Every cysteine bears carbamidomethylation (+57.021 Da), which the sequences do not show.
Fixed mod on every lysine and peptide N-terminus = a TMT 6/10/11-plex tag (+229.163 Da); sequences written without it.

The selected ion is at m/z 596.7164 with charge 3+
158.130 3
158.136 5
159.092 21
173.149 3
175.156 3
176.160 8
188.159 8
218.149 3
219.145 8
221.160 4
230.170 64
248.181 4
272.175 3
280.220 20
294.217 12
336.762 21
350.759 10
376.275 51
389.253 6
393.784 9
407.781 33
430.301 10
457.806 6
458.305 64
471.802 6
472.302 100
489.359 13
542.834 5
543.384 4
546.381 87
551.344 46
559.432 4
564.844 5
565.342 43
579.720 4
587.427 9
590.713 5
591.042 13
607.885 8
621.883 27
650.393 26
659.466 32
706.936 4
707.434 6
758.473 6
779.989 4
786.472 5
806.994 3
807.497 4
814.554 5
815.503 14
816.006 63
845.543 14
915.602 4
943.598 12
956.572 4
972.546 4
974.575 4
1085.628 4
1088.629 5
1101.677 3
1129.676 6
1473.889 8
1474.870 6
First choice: KINEWLGIK, probability 0.99
Elemental formula: C76[13C]12H145N16[15N]3O19
Monoisotopic mass: 1787.1278 Da
Error: -0.2 ppm
Intensity explained: 61%
Bond coverage: 8 of 8
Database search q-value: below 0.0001
Order not shown by the fragments: none
Matched peaks:
158.130 3 ?
158.136 5 ?
159.092 21 immonium W
173.149 3 ?
175.156 3 ?
176.160 8 ?
188.159 8 ?
218.149 3 ?
219.145 8 ?
221.160 4 ?
230.170 64 cleaved tag
248.181 4 ?
272.175 3 ?
280.220 20 ?
294.217 12 b1++
336.762 21 ?
350.759 10 b2++
376.275 51 y1
389.253 6 ?
393.784 9 ?
407.781 33 b3++
430.301 10 ?
457.806 6 ?
458.305 64 ?
471.802 6 ?
472.302 100 b4++
489.359 13 y2
542.834 5 ?
543.384 4 ?
546.381 87 y3
551.344 46 ?
559.432 4 a1
564.844 5 ?
565.342 43 b5++
579.720 4 ?
587.427 9 b1
590.713 5 parent-H2O+++
591.042 13 parent-NH3+++
607.885 8 ?
621.883 27 b6++
650.393 26 b7++
659.466 32 y4
706.936 4 b8++
707.434 6 b8++ isotope
758.473 6 ?
779.989 4 ?
786.472 5 ?
806.994 3 ?
807.497 4 ?
814.554 5 b3
815.503 14 ?
816.006 63 ?
845.543 14 y5
915.602 4 a4
943.598 12 b4
956.572 4 y6-H2O
972.546 4 ?
974.575 4 ?
1085.628 4 ?
1088.629 5 y7
1101.677 3 a5
1129.676 6 b5
1473.889 8 ?
1474.870 6 ?

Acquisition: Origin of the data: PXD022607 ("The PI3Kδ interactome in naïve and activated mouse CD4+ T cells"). The analysed material came from Mus musculus. Recorded for this sample: material: CD4+ T cell blasts; extract: streptavidin affinity purification; mixed: p110δ-AviTag vs control pull-down, unstimulated vs TCR-stimulated. Protease used: trypsin. Peptides were fragmented with HCD and the spectra were recorded on Q Exactive Plus.